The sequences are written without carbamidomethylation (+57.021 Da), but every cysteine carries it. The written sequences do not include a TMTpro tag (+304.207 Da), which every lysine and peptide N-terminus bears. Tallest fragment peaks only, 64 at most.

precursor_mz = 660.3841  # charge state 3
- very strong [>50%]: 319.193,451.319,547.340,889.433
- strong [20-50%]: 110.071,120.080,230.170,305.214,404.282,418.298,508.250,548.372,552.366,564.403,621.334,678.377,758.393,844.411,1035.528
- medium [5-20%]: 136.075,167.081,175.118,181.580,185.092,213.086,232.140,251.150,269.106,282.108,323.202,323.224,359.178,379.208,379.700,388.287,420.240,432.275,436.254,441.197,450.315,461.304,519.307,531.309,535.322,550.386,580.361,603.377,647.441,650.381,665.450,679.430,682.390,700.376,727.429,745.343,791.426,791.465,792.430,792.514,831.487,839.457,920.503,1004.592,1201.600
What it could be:
1. LEPM[Oxidation]IAPDLDLK, 99%
PTMs: oxidation on M4
Molecular formula: C77[13C]14H153N15[15N]4O26S
Monoisotopic mass: 1978.1306 Da
Explained intensity: 27%
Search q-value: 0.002
Taxon: Mus musculus
Precursor neutral mass: 1978.130 Da
Order taken from the database: P3-M4, I5-A6, P7-D8
Assigned peaks: 451.319 -> y1, 564.403 -> y2, 679.430 -> y3, 792.514 -> y4, 1004.592 -> y6, 418.298 -> b1, 547.340 -> b2, 791.426 -> b4, 727.429 -> b4-64, 441.197 -> PDLD internal, 305.214 -> intact tag

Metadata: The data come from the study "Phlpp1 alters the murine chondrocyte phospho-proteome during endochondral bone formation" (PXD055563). The material is from Mus musculus. Enzyme: trypsin. Measured on Orbitrap Fusion Lumos.